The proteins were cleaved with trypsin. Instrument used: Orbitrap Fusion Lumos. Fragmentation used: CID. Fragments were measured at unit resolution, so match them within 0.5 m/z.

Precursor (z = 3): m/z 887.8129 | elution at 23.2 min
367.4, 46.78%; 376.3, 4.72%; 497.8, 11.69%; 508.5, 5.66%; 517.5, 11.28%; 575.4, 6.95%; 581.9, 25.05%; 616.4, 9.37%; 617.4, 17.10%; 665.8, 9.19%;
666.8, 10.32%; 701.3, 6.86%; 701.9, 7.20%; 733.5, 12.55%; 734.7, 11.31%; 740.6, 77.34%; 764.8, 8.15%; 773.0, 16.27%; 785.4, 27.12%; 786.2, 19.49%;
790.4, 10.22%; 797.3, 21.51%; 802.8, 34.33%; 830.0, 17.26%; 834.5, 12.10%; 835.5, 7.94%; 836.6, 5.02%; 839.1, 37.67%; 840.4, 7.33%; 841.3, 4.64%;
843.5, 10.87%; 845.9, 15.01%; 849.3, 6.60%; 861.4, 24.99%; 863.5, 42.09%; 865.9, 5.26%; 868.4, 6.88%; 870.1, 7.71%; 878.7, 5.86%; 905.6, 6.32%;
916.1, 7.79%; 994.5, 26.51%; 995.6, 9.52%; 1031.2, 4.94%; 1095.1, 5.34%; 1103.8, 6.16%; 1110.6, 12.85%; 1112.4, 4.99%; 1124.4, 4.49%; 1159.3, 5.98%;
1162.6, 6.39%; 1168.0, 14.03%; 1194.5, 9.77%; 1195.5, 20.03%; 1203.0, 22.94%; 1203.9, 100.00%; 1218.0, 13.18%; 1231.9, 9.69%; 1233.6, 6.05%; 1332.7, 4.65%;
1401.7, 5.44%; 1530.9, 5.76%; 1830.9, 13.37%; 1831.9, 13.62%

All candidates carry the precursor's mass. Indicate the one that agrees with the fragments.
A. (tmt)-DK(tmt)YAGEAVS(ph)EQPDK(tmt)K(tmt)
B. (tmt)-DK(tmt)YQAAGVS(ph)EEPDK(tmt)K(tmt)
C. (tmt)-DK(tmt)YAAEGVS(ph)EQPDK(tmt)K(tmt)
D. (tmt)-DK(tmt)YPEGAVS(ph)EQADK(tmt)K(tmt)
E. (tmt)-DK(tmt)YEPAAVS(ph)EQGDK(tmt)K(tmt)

(tmt)-DK(tmt)YEPAAVS(ph)EQGDK(tmt)K(tmt), listed as E.

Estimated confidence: 99%
Annotated peaks:
- y_14-H3PO4+++, 740.6
- y_2++, 367.4
- b_4, 994.5
- b_6++ or y_6++, 581.9
- b_11-H3PO4++, 830.0
- b_7++, 617.4
- b_13-H3PO4 isotope, 1831.9
- b_13-H3PO4, 1830.9
- y_14-H3PO4++, 1110.6
- y_2, 733.5
- y_11++, 834.5
- b_4++, 497.8
- y_5++, 517.5
- b_8++, 666.8
- b_4 isotope, 995.6
- y_7-H3PO4++, 616.4
- y_7++ or y_8-H3PO4++, 665.8
- b_13-H3PO4++, 916.1
- b_11-H2O++, 870.1
- y_4, 905.6
- b_7, 1233.6
- y_14++, 1159.3
- b_10-H3PO4, 1530.9
- y_1, 376.3
- b_8, 1332.7